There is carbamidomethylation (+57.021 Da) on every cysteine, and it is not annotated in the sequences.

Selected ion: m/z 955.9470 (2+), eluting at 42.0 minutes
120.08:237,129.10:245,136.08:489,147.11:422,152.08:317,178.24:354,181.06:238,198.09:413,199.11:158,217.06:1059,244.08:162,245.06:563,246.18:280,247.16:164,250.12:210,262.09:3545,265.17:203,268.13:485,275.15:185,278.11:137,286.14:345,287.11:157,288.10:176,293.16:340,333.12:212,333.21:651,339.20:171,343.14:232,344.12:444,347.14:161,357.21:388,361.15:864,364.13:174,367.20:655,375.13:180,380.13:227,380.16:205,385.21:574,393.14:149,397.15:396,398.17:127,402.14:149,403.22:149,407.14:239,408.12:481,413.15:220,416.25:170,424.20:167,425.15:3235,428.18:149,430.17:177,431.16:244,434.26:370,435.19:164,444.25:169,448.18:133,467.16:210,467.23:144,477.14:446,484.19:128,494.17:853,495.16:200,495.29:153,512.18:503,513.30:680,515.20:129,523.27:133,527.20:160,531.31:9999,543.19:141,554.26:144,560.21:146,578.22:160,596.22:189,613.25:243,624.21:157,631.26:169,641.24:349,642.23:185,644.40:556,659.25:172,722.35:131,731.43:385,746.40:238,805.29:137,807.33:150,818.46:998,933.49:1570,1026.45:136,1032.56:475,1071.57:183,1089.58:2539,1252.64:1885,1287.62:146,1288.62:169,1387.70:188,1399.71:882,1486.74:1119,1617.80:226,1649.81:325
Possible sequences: no reliable match

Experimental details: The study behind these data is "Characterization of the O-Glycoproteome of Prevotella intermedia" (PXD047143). Sampled organism(s): Prevotella intermedia ATCC 25611 = DSM 20706. The sample: strain: ATCC 25611. The sample was digested using trypsin. The mass spectrometer was Orbitrap Fusion Lumos.